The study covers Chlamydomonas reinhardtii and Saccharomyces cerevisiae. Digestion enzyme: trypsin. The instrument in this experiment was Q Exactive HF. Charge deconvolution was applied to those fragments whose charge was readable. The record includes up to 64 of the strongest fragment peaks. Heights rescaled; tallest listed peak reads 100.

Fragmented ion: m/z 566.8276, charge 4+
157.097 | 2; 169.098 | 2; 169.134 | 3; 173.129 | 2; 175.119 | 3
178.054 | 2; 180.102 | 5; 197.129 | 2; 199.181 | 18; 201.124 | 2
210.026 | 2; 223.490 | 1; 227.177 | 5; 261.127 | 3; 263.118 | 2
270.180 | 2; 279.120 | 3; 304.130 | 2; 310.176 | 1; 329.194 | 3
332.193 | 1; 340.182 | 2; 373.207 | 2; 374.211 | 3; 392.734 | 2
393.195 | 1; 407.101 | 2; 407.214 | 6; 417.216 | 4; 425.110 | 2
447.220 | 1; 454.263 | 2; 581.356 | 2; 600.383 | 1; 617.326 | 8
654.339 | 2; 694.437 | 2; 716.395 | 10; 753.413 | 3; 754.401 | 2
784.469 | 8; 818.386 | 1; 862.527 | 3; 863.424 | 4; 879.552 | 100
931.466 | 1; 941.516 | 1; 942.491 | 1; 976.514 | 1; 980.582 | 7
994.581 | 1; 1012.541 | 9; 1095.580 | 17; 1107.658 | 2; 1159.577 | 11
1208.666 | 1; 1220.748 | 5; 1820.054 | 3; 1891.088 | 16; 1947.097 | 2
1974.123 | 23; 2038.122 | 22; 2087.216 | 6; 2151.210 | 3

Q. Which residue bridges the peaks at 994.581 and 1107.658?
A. Gap: 113.077 | Match: leucine or isoleucine (L/I) | Residue mass: 113.084

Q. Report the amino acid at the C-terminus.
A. R, that is, arginine.

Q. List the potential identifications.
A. IIM(ox)ATNRLDILDPALLRPGR 0.99

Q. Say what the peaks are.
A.
| m/z | ion |
|---|---|
| 169.098 | int PA |
| 175.119 | y_1 |
| 199.181 | a_2 |
| 227.177 | b_2 |
| 261.127 | int IM(ox) |
| 329.194 | y_3 |
| 374.211 | b_3 |
| 581.356 | y_5-NH3 |
| 694.437 | y_6-NH3 |
| 862.527 | y_8-NH3 |
| 879.552 | y_8 |
| 994.581 | y_9 |
| 1107.658 | y_10 |
| 1220.748 | y_11 |
| 1820.054 | y_16 |
| 1891.088 | y_17 |
| 1974.123 | y_18-CH4SO |
| 2038.122 | y_18 |
| 2087.216 | y_19-CH4SO |
| 2151.210 | y_19 |